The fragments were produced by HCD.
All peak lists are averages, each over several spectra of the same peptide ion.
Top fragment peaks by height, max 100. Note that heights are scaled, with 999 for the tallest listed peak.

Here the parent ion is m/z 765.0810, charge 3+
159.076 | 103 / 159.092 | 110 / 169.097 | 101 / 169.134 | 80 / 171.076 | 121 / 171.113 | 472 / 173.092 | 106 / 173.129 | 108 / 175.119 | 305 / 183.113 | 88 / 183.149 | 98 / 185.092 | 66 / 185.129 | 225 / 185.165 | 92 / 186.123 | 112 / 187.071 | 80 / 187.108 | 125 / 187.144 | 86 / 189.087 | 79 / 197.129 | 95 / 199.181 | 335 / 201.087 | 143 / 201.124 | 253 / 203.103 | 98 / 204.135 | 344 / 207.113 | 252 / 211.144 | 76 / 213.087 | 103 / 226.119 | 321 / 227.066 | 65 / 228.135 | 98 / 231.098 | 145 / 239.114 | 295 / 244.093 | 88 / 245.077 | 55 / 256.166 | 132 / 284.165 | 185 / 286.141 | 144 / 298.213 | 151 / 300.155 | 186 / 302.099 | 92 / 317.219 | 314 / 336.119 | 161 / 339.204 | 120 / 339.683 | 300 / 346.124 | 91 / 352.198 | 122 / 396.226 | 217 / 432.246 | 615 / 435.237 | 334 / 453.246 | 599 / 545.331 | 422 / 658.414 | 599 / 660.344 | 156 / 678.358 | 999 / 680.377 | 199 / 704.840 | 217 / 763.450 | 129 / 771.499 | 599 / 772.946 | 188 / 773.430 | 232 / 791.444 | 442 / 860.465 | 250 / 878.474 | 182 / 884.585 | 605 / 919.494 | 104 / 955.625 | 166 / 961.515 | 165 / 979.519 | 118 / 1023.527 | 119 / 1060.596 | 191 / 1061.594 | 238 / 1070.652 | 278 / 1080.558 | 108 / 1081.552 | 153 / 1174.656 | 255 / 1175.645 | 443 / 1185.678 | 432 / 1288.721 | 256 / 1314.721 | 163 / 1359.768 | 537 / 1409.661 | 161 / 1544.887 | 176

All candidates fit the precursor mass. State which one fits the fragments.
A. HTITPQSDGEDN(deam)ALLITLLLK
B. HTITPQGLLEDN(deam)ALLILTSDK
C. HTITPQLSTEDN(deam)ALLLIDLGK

The answer is C, HTITPQLSTEDN(deam)ALLLIDLGK.

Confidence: confident
Fragment ions:
ion	m/z
y2	204.135
y3	317.219
y4	432.246
y5	545.331
y6	658.414
y7	771.499
y8	884.585
y9	955.625
y10	1070.652
y11	1185.678
y12	1314.721
b2	239.114
b3	352.198
b4	453.246
b6	678.358
b6^2+	339.683
b7	791.444
b7^2+	396.226
b8	878.474
b9	979.519
b13	1409.661
y2-H2O	186.123
y2-NH3	187.108
b4-H2O	435.237
b6-H2O	660.344
b7-H2O	773.430
b8-H2O	860.465
b9-H2O	961.515
a7	763.450
internal N(deam)A-CO	159.076
internal ST-H2O	171.076
internal LG	171.113
internal LS-CO	173.129
internal LS-H2O	183.113
internal AL	185.129
internal N(deam)A	187.071
internal ST	189.087
internal LS	201.124
internal TE-CO	203.103
internal TE-H2O	213.087
internal PQ	226.119
internal ED-H2O	227.066
internal TE	231.098
internal ED	245.077
internal DLG	286.141
internal ALL	298.213
internal N(deam)AL	300.155
internal DN(deam)A	302.099
internal PQL	339.204
internal TED	346.124